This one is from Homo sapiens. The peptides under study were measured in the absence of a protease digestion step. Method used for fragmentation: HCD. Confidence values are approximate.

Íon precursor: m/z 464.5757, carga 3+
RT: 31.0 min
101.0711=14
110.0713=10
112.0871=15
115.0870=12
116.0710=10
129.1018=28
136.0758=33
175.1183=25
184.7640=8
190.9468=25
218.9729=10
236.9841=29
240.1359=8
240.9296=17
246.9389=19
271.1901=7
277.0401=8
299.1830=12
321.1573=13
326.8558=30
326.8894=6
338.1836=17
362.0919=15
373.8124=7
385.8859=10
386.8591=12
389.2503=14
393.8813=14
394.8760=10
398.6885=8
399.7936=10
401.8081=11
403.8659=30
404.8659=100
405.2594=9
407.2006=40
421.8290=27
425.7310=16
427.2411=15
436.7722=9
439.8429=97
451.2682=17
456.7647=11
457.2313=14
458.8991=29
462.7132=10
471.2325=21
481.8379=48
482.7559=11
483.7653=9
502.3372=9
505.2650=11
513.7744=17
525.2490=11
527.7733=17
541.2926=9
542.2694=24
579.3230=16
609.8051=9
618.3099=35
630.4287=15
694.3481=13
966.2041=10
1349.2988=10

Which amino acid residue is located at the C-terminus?
That is arginine (R).

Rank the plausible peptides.
RAAQDRDQIYR (prob. 99%)

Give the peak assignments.
immonium Q at 101.0711; immonium R-NH3 at 112.0871; immonium Y at 136.0758; y1 at 175.1183; a3 at 271.1901; b3 at 299.1830; y2-NH3 at 321.1573; y2 at 338.1836; b7-NH3++ at 398.6885; b7++ at 407.2006; y6++ at 425.7310; b4 at 427.2411; y3 at 451.2682; parent-NH3+++ at 458.8991; b8-NH3++ at 462.7132; b8++ at 471.2325; b5-NH3 at 525.2490; b9++ at 527.7733; b5 at 542.2694; y4 at 579.3230; y10-NH3++ at 609.8051; y10++ at 618.3099; y5 at 694.3481

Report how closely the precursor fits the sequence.
m/z (calc) = 464.5761; error = -0.9 ppm.

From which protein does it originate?
Transformer-2 protein homolog beta (TRA2B, P62995), residues 251 to 261.